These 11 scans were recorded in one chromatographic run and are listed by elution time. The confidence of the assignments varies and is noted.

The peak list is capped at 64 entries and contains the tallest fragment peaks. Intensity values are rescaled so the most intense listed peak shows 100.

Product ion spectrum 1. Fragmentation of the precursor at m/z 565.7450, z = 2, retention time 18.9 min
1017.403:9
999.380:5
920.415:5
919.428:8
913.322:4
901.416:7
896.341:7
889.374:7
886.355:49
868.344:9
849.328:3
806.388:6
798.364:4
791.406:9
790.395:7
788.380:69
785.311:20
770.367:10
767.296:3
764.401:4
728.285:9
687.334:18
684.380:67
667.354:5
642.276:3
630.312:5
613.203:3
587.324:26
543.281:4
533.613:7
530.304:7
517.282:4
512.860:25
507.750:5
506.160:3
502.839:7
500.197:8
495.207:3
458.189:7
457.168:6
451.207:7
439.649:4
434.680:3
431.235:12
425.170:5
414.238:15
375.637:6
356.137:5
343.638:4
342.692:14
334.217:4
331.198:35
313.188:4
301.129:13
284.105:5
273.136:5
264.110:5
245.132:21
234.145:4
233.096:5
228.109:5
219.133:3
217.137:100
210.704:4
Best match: LMTGSET[Phospho]PSK
Reliability: 90%
Could also be: LMTGS[Phospho]ETPSK (confidence 10%)
Mods: phosphorylation on T7
Calculated mass: 1129.4726 Da
Intensity explained: 54%
Protein match: Zinc finger protein 318 (ZNF318, Q5VUA4)
Precursor neutral mass: 1129.475 Da
Matched peaks (first sequence): 217.137: a2 | 788.380: y8-H3PO4 | 886.355: y8 | 331.198: y3 | 245.132: b2 | 785.311: y7 | 687.334: y7-H3PO4 | 414.238: y4-H3PO4 | 868.344: y8-H2O | 1017.403: y9 | 728.285: y6 | 500.197: y9-H2O^2 | 919.428: y9-H3PO4 | 233.096: int. MT | 999.380: y9-H2O | 630.312: y6-H3PO4 | 356.137: y6-NH3^2 | 234.145: y2 | 313.188: y3-H2O | 543.281: y5-H3PO4 | 767.296: y7-H2O | 434.680: y8-H2O^2

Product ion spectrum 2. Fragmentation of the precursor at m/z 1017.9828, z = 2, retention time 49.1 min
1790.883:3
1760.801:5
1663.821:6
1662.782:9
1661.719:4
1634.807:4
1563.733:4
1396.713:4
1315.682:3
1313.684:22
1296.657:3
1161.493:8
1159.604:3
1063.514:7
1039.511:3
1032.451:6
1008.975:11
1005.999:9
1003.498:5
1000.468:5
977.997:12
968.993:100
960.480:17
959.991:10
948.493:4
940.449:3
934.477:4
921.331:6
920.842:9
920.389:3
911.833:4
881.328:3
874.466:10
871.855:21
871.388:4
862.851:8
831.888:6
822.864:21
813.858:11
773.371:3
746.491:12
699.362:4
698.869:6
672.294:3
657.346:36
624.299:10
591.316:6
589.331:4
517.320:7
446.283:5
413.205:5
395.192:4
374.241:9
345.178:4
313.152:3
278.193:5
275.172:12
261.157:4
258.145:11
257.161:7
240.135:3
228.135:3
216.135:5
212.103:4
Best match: [Gln->pyro-Glu]-QSLTQT[Phospho]PGREPSTSQVQK
Reliability: 99%
Mods: cyclisation to pyroglutamate on the N-terminus and phosphorylation on T6
Calculated mass: 2033.9419 Da
Intensity explained: 55%
Protein match: Rho GTPase-activating protein 19 (ARHGAP19, Q14CB8)
Precursor neutral mass: 2033.951 Da
Matched peaks: 968.993: precursor-H3PO4^2 | 657.346: y12^2 | 1313.684: y12 | 275.172: y2 | 258.145: y2-NH3 | 1008.975: precursor-H2O^2 | 874.466: y8 | 624.299: b6-H3PO4 | 374.241: y3 | 1161.493: b10 | 257.161: y2-H2O | 1063.514: b10-H3PO4 | 698.869: y13-H3PO4^2 | 1032.451: b9 | 413.205: b4 | 1760.801: b16 | 1003.498: y9 | 1396.713: y13-H3PO4 | 934.477: b9-H3PO4 | 395.192: b4-H2O | 1661.719: b15 | 1563.733: b15-H3PO4 | 589.331: y5 | 228.135: int. QV | 1790.883: b17-H3PO4 | 1159.604: y10 | 1296.657: y12-NH3

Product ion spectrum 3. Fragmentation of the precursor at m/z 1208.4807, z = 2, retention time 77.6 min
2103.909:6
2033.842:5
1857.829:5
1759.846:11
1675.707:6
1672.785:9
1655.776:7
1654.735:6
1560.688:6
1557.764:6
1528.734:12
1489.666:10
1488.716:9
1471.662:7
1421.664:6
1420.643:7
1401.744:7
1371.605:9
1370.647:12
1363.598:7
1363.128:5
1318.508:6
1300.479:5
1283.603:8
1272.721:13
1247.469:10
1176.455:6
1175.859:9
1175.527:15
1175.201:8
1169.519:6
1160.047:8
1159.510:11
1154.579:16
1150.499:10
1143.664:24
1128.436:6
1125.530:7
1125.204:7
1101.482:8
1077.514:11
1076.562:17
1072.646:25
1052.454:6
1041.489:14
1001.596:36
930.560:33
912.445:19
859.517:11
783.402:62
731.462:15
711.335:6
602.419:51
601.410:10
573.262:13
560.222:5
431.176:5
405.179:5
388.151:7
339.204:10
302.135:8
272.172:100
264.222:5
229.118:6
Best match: GSVSDC[Carbamidomethyl]S[Phospho]DGTSELEEPLGEDPR
Reliability: 40%
Could also be: GSVS[Phospho]DC[Carbamidomethyl]SDGTSELEEPLGEDPR (confidence 30%); GS[Phospho]VSDC[Carbamidomethyl]SDGTSELEEPLGEDPR (confidence 15%)
Protein match: ETS domain-containing transcription factor ERF (ERF, P50548)
Precursor neutral mass: 2414.947 Da
Matched peaks (first sequence): 272.172: y2 | 783.402: y7 | 912.445: y8 | 1154.579: y10 | 1041.489: y9 | 573.262: y5 | 1370.647: y12 | 1528.734: y14 | 1283.603: y11 | 302.135: int. VSD

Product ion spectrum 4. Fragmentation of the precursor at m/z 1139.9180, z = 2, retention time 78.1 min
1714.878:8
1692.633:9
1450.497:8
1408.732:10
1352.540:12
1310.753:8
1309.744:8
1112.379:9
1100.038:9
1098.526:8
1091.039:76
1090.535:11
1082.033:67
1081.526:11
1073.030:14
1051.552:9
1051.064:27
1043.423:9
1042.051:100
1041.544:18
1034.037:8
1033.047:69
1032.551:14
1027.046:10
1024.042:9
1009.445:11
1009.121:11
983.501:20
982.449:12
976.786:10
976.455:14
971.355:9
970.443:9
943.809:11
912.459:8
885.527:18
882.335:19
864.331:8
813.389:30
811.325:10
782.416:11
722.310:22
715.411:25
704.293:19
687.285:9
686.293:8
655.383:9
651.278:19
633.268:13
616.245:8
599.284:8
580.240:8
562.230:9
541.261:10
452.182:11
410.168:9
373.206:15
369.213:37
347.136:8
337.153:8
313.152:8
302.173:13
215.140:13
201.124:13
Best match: GGSYSQAAC[Carbamidomethyl]SDS[Phospho]AQGSDVS[Phospho]LTA
Reliability: 55%
Could also be: GGSYSQAAC[Carbamidomethyl]S[Phospho]DSAQGSDVS[Phospho]LTA (confidence 15%); GGSYSQAAC[Carbamidomethyl]SDS[Phospho]AQGSDVSLT[Phospho]A (confidence 10%)
Precursor neutral mass: 2277.821 Da
Matched peaks (first sequence): 722.310: b8 | 651.278: b7 | 882.335: b9 | 704.293: b8-H2O | 373.206: y4-H3PO4 | 633.268: b7-H2O | 1352.540: b14-H3PO4 | 452.182: b5 | 811.325: y8-H2O | 562.230: b6-H2O | 347.136: b4-H2O | 1450.497: b14 | 864.331: b9-H2O | 580.240: b6

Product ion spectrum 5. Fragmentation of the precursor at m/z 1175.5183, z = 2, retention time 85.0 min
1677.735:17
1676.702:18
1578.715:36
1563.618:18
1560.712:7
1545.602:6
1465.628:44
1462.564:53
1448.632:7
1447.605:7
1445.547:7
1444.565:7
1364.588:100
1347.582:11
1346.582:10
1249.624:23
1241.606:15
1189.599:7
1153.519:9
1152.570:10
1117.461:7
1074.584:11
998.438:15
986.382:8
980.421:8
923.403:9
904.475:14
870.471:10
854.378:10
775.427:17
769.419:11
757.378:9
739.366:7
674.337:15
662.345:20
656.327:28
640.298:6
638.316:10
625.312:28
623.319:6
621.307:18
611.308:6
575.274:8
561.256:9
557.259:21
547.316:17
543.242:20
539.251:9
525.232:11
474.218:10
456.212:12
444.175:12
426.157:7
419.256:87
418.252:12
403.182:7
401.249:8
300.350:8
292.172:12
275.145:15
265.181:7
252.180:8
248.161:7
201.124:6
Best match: LSSDATVLTPNTES[Phospho]SC[Carbamidomethyl]DLMTK
Reliability: 90%
Could also be: LSSDATVLTPNTESS[Phospho]C[Carbamidomethyl]DLMTK (confidence 5%)
Mods: phosphorylation on S14 and carbamidomethylation on C16
Calculated mass: 2349.0117 Da
Intensity explained: 44%
Protein match: AP-1 complex-associated regulatory protein (AP1AR, Q63HQ0)
Precursor neutral mass: 2349.022 Da
Matched peaks (first sequence): 1364.588: y12-H3PO4 | 1462.564: y12 | 1465.628: y13-H3PO4 | 1578.715: y14-H3PO4 | 656.327: b7-H2O | 557.259: b6-H2O | 1676.702: y14 | 1563.618: y13 | 674.337: b7 | 456.212: b5-H2O | 769.419: b8-H2O | 854.378: y7 | 870.471: b9-H2O | 474.218: b5 | 923.403: y8-H3PO4 | 575.274: b6 | 1445.547: y12-NH3 | 403.182: b4 | 1444.565: y12-H2O | 248.161: y2 | 201.124: b2 | 1545.602: y13-H2O

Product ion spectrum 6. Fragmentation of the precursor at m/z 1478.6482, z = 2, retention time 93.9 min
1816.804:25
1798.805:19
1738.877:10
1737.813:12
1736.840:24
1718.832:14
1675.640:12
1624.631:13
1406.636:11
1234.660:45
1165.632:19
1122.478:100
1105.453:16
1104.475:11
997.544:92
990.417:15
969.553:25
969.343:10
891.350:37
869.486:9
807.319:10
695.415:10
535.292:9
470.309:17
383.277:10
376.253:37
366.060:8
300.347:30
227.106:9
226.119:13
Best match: RLLSPAGSSGAPAS[Phospho]PAC[Carbamidomethyl]SSPPSSEFMDVN
Reliability: 85%
Mods: phosphorylation on S14 and carbamidomethylation on C17
Calculated mass: 2955.2780 Da
Intensity explained: 62%
Protein match: Ubiquitin carboxyl-terminal hydrolase 11 (USP11, P51784)
Precursor neutral mass: 2955.282 Da
Matched peaks: 1122.478: y10 | 997.544: b11 | 1234.660: b14-H3PO4 | 1816.804: b19-H2O | 969.553: a11 | 1736.840: b19-H3PO4 | 1165.632: b13 | 470.309: b4 | 1105.453: y10-NH3 | 226.119: int. PAG | 1104.475: y10-H2O | 695.415: b7 | 383.277: b3 | 869.486: b9

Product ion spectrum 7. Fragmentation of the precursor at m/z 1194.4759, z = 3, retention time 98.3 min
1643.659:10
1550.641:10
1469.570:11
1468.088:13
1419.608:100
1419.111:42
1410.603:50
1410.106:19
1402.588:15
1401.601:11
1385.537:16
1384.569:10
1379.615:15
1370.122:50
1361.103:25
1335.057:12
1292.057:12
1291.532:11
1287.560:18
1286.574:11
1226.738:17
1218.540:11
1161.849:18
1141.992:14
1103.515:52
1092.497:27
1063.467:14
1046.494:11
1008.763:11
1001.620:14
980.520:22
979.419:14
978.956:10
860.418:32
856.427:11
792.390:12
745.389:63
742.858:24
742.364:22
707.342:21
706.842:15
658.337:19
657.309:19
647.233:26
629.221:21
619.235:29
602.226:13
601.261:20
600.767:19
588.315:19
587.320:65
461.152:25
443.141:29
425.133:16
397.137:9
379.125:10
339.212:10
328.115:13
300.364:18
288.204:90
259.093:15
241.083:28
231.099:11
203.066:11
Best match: EESDWPASGSSS[Phospho]PLRGESAADS[Phospho]DGWDSAPSDLR
Reliability: 50%
Could also be: EESDWPASGS[Phospho]SSPLRGESAADS[Phospho]DGWDSAPSDLR (confidence 15%); EESDWPASGSS[Phospho]SPLRGESAADS[Phospho]DGWDSAPSDLR (confidence 10%); EESDWPAS[Phospho]GSSSPLRGESAADS[Phospho]DGWDSAPSDLR (confidence 5%)
Protein match: PHD finger protein 23 (PHF23, Q9BUL5)
Precursor neutral mass: 3580.406 Da
Matched peaks (first sequence): 1419.608: y28-H3PO4^2+i | 288.204: y2 | 587.320: y5 | 745.389: y7 | 1103.515: y10 | 1419.111: y28-H3PO4^2 | 860.418: y8 | 443.141: b4-H2O | 619.235: a5 | 241.083: b2-H2O | 1092.497: y21-H3PO4^2 | 647.233: b5 | 461.152: b4 | 629.221: b5-H2O | 601.261: y11-NH3^2 | 600.767: y11-H2O^2 | 1287.560: y12-H3PO4 | 1385.537: y12 | 1402.588: y13-H3PO4 | 259.093: b2 | 1468.088: y28^2 | 328.115: b3-H2O | 1335.057: y26-H3PO4^2 | 231.099: a2 | 1218.540: y11 | 1046.494: y9 | 203.066: int. SD

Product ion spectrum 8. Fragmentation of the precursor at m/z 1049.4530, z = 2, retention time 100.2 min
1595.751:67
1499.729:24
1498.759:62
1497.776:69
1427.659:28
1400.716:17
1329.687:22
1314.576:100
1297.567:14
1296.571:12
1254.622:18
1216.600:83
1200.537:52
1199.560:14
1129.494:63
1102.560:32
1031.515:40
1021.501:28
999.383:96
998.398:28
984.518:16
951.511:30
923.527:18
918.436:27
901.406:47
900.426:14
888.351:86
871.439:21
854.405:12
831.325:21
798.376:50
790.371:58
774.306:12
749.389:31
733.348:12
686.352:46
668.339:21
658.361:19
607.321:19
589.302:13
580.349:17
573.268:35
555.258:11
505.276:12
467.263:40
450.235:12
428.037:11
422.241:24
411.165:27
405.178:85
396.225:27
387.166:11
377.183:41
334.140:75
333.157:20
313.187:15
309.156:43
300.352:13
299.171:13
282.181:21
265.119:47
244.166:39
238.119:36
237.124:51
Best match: TYS[Phospho]APAINAIQGGSFES[Phospho]PK
Reliability: 90%
Could also be: T[Phospho]YSAPAINAIQGGSFES[Phospho]PK (confidence 5%)
Mods: phosphorylation on S3 and phosphorylation on S17
Calculated mass: 2096.8857 Da
Intensity explained: 74%
Protein match: Oxysterol-binding protein-related protein 3 (OSBPL3, Q9H4L5)
Precursor neutral mass: 2096.891 Da
Matched peaks (first sequence): 1314.576: y12 | 999.383: y9-NH3 | 888.351: y8 | 405.178: b4-H3PO4 | 1216.600: y12-H3PO4 | 334.140: b3-H3PO4 | 1497.776: y15-H3PO4 | 1595.751: y15 | 1129.494: y10 | 790.371: y8-H3PO4 | 1200.537: y11 | 237.124: a2 | 798.376: y15^2 | 265.119: b2 | 686.352: b7-H3PO4 | 467.263: int. PAINA | 1031.515: y10-H3PO4 | 244.166: y2 | 573.268: b6-H3PO4 | 1102.560: y11-H3PO4 | 749.389: y15-H3PO4^2 | 1427.659: y13 | 998.398: y9-H2O | 918.436: y9-H3PO4 | 411.165: y3 | 396.225: int. PAIN | 1329.687: y13-H3PO4 | 831.325: y7 | 282.181: int. PAI | 871.439: b9-H3PO4 | 1400.716: y14-H3PO4 | 580.349: int. PAINAI | 984.518: b10-H3PO4 | 313.187: y3-H3PO4 | 1297.567: y12-H2O+i | 589.302: y5-H3PO4 | 299.171: int. AIN | 774.306: y6 | 1296.571: y12-H2O | 733.348: y7-H3PO4

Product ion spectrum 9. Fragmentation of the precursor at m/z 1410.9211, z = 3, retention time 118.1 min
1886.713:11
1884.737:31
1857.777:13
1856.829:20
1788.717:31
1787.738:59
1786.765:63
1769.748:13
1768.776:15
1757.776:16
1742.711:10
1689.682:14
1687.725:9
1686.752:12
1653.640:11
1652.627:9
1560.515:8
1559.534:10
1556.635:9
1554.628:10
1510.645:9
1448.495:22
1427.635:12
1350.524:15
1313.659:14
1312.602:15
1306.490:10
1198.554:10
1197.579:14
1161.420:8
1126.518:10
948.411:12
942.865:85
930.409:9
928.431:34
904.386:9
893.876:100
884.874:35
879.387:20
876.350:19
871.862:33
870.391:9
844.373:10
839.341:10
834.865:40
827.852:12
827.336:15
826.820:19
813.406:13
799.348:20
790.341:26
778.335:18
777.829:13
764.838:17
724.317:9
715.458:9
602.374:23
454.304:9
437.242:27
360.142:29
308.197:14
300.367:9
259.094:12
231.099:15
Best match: LGLGIDEDDPTADDTSAAVTEEMPPLEGDDDTS[Phospho]RMEEVD
Reliability: 75%
Could also be: LGLGIDEDDPTADDTSAAVTEEMPPLEGDDDT[Phospho]SRMEEVD (confidence 15%)
Protein match: Heat shock protein HSP 90-alpha (HSP90AA1, P07900)
Precursor neutral mass: 4229.741 Da
Matched peaks (first sequence): 893.876: y16-H3PO4^2 | 942.865: y16^2 | 1786.765: y16-H3PO4 | 928.431: b9 | 1884.737: y16 | 360.142: int. TEE | 437.242: int. PPLE | 1448.495: y12 | 1856.829: b19 | 778.335: y6 | 1757.776: b18 | 1350.524: y12-H3PO4 | 231.099: int. TE | 1312.602: b13 | 1689.682: y15-H3PO4 | 308.197: int. PPL | 1197.579: b12 | 813.406: b8 | 259.094: int. EE | 948.411: y8-H3PO4 | 1427.635: b14 | 1686.752: b17 | 1126.518: b11 | 1554.628: y29-H3PO4^2 | 1559.534: y13-H2O | 1510.645: b15-H2O | 454.304: b5 | 1161.420: y9 | 1560.515: y13-NH3

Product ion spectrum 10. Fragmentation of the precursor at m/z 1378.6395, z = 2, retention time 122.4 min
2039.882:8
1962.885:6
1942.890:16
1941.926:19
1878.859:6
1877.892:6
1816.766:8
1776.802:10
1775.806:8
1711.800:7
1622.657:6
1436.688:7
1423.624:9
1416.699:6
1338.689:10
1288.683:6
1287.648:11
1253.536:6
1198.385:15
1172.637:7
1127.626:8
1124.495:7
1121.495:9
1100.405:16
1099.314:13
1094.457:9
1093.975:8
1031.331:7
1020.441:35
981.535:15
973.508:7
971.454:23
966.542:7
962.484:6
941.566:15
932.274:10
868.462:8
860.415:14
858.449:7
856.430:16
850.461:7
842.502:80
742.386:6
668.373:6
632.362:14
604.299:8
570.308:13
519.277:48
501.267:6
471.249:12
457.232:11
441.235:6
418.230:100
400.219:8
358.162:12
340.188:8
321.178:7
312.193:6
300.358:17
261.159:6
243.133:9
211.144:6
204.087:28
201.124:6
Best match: VDLELFPS[Phospho]PDM[Oxidation]EC[Carbamidomethyl]ADVPLLTPSSK
Reliability: 90%
Mods: phosphorylation on S8, oxidation on M11 and carbamidomethylation on C13
Calculated mass: 2755.2374 Da
Intensity explained: 59%
Protein match: Protein C-ets-1 (ETS1, P14921)
Precursor neutral mass: 2755.264 Da
Matched peaks: 418.230: y4 | 842.502: y8 | 519.277: y5 | 1020.441: y18^2 | 971.454: y18-H3PO4^2 | 1941.926: y18-H3PO4 | 941.566: y9 | 632.362: y6 | 570.308: b5 | 358.162: int. DLE | 471.249: int. DLEL | 1287.648: y12 | 457.232: b4 | 1776.802: y16+i | 243.133: int. LE | 1127.626: y11 | 1775.806: y16 | 400.219: y4-H2O | 1816.766: b16-H3PO4 | 1093.975: y19^2 | 2039.882: y18 | 321.178: y3 | 211.144: int. PL | 312.193: int. LTP | 501.267: y5-H2O | 261.159: int. LF | 1416.699: y13

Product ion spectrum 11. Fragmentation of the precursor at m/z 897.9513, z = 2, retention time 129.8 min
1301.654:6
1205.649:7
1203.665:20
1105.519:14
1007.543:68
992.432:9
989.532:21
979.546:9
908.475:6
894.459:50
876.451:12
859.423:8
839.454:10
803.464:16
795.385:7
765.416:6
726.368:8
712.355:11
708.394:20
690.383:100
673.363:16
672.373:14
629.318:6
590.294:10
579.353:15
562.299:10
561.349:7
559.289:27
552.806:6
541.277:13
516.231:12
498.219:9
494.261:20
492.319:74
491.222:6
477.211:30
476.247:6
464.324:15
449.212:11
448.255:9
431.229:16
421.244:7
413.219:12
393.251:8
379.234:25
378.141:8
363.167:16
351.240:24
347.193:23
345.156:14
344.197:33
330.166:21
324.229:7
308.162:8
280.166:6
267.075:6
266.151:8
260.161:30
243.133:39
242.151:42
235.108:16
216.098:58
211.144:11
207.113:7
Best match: VS[Phospho]PLLSEGELPVFSQL
Reliability: 99%
Mods: phosphorylation on S2
Calculated mass: 1793.8852 Da
Intensity explained: 79%
Protein match: Isoform 2 of Zinc finger protein 414 (ZNF414, Q96IQ9-2)
Precursor neutral mass: 1793.888 Da
Matched peaks: 690.383: y6 | 492.319: b5-H3PO4 | 1007.543: b10-H3PO4 | 216.098: int. SQ | 894.459: b9-H3PO4 | 242.151: y2-H2O | 243.133: y2-NH3 | 344.197: int. PVF | 477.211: b4 | 260.161: y2 | 559.289: int. PVFSQ | 379.234: b4-H3PO4 | 347.193: y3 | 330.166: y3-NH3 | 989.532: y9 | 708.394: b7-H3PO4 | 1203.665: b12-H3PO4 | 494.261: y4 | 803.464: y7 | 235.108: int. FS | 673.363: y6-NH3 | 431.229: int. PVFS | 363.167: int. FSQ | 579.353: b6-H3PO4 | 345.156: int. FSQ-H2O | 672.373: y6-H2O | 1105.519: b10 | 211.144: int. PL | 590.294: b5 | 562.299: a5 | 992.432: b9 | 266.151: b3-H3PO4 | 378.141: int. S[Phospho]PL | 324.229: int. PLL | 207.113: int. FS-CO | 765.416: b8-H3PO4 | 476.247: y4-H2O | 267.075: b2

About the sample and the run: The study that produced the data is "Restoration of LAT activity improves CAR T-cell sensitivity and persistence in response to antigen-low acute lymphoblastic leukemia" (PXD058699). The material is from Homo sapiens. Experimental condition: strain: Jurkat (CD22BBz CAR clone) co-incubated with NALM6; material: cells; time: 15 min co-incubation; extract: phosphopeptides (TiO2 and Fe-NTA enrichment); fraction: high pH fraction 6. Cleaved with trypsin. The mass spectrometer used was Q Exactive HF-X, with HCD as the fragmentation method.